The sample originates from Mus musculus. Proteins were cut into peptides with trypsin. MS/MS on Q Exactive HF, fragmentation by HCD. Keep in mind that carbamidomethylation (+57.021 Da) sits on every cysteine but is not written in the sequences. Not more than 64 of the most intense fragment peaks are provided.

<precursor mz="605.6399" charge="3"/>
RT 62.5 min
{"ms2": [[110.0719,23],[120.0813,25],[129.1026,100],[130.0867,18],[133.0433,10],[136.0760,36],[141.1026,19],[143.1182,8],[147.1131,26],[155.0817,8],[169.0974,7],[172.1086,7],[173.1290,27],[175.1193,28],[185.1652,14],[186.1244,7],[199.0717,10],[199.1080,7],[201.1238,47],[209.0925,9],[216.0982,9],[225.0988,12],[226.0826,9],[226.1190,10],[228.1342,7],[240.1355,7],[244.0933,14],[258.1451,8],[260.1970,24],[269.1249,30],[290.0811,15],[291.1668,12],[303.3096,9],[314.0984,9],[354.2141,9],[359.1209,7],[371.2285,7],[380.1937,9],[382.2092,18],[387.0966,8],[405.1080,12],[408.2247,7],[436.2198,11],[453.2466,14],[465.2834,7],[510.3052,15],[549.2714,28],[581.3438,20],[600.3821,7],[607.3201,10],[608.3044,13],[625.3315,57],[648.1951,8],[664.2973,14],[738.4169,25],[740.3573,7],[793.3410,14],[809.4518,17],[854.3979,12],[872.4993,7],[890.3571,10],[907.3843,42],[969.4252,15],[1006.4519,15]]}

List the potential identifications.
DLKPGNLAVNEDCELK
Confidence: 99%

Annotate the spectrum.
- 129.1026: y1-H2O
- 130.0867: y1-NH3
- 133.0433: immonium C(cam)
- 147.1131: y1
- 201.1238: a2
- 260.1970: y2
- 269.1249: internal PGN
- 359.1209: internal NED
- 371.2285: y3-H2O
- 382.2092: internal PGNL
- 387.0966: internal EDC-H2O
- 405.1080: internal EDC
- 453.2466: internal PGNLA
- 549.2714: y4
- 607.3201: b6-H2O
- 608.3044: b6-NH3
- 625.3315: b6
- 664.2973: y5
- 738.4169: b7
- 793.3410: y6
- 809.4518: b8
- 890.3571: y7-NH3
- 907.3843: y7
- 1006.4519: y8

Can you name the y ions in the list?
y1, y2, y4, y5, y6, y7 and y8.

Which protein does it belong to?
Mitogen-activated protein kinase 12 (Mapk12, O08911), residues 153 to 168; the same sequence is also encoded elsewhere (other genes: 1).

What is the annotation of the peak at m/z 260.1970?
m/z 260.1970 is identified as y2, representing the last 2 residues (LK), charge 1+.